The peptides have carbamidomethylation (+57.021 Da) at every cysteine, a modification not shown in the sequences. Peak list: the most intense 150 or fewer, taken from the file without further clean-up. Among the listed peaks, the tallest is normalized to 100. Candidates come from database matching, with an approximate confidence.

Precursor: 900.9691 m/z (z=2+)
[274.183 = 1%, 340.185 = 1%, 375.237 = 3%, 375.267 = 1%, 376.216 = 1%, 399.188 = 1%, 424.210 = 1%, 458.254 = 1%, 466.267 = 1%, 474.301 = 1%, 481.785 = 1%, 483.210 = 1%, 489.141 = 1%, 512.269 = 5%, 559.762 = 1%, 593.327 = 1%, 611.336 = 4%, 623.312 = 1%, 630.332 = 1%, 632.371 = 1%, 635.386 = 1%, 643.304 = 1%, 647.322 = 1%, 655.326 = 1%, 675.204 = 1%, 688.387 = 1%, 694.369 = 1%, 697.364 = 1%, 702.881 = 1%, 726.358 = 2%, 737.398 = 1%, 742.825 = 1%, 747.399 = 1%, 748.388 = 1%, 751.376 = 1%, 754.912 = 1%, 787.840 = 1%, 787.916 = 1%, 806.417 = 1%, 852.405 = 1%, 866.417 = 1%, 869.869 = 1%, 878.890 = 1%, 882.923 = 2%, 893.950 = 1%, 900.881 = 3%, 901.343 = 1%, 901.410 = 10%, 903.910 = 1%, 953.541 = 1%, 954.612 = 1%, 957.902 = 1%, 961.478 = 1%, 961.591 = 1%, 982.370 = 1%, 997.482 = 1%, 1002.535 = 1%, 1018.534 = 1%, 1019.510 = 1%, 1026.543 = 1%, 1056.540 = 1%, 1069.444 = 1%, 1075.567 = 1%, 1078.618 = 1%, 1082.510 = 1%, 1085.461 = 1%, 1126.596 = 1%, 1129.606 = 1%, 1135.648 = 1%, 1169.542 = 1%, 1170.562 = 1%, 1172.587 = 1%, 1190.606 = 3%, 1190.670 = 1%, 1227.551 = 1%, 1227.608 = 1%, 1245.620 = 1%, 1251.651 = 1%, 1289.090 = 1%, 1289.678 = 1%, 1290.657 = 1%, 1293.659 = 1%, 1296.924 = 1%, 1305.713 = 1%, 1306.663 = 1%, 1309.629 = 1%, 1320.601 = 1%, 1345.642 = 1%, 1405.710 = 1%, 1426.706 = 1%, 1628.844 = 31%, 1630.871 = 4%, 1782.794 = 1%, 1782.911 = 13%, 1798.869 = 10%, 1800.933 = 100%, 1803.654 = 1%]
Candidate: ATPEIVDNK(hib)DGTVTVR (40%)
Measured neutral mass: 1799.924 Da
Interpreted peaks: [(274.183, "y2"), (340.185, "int(PEI)"), (375.237, "y3"), (399.188, "b4"), (474.301, "y4"), (512.269, "b5"), (593.327, "b6-H2O"), (611.336, "b6"), (632.371, "y6"), (655.326, "b12-H2O²⁺"), (726.358, "b7"), (747.399, "y7"), (806.417, "y14-NH3²⁺"), (1075.567, "y9"), (1169.542, "b10"), (1172.587, "y10-H2O"), (1190.606, "y10"), (1289.678, "y11"), (1309.629, "b12-H2O"), (1426.706, "b13"), (1628.844, "y14"), (1800.933, "precursor")]

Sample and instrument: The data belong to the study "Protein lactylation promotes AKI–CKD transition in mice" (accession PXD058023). The sample comes from Mus musculus. Sample conditions: material: kidney. The proteins underwent trypsin digestion. The measurements were made on timsTOF Pro. Charge deconvolution was applied to those fragments whose charge was readable.